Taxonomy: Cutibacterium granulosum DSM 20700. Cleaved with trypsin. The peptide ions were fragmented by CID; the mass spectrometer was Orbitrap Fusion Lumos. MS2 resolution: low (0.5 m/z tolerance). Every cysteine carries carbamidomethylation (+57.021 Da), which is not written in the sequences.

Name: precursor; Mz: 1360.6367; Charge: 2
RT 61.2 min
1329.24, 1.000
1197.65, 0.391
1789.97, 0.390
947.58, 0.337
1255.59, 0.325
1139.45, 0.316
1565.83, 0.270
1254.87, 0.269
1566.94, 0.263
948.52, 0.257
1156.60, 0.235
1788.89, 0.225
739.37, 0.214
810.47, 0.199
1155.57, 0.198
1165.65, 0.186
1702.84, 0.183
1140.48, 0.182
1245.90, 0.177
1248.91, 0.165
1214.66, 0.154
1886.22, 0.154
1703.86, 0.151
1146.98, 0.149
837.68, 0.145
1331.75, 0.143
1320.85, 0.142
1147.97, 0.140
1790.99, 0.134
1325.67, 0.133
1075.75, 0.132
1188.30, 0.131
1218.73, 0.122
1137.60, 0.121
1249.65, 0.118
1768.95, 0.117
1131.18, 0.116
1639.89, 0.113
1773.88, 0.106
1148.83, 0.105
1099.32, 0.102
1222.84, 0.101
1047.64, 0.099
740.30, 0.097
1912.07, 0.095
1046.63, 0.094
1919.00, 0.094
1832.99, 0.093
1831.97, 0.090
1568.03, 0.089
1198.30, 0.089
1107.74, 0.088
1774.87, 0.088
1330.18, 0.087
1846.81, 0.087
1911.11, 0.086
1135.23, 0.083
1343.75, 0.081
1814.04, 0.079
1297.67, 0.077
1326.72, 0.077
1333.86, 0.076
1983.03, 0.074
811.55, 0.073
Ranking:
  VLN(deam)DEFGIEHGIM(ox)TTVHAYTGDQR (prob. 75%)
  something else (prob. 25%)
Observed mass: 2719.259 Da
Fragment assignments: 739.37 -> y6, 810.47 -> y7, 947.58 -> y8, 1046.63 -> y9, 1565.83 -> y14, 1702.84 -> y15, 1831.97 -> y16, 1139.45 -> y20(2+), 1254.87 -> y22(2+), 1155.57 -> b10, 1325.67 -> b12, 1773.88 -> b16, 1911.11 -> b17, 1814.04 -> y16-H2O, 1137.60 -> b10-H2O, 1297.67 -> a12, 740.30 -> y6 M+1, 811.55 -> y7 M+1, 948.52 -> y8 M+1, 1326.72 -> b12 M+1, 1566.94 -> y14 M+1, 1703.86 -> y15 M+1, 1774.87 -> b16 M+1, 1832.99 -> y16 M+1, 1912.07 -> b17 M+1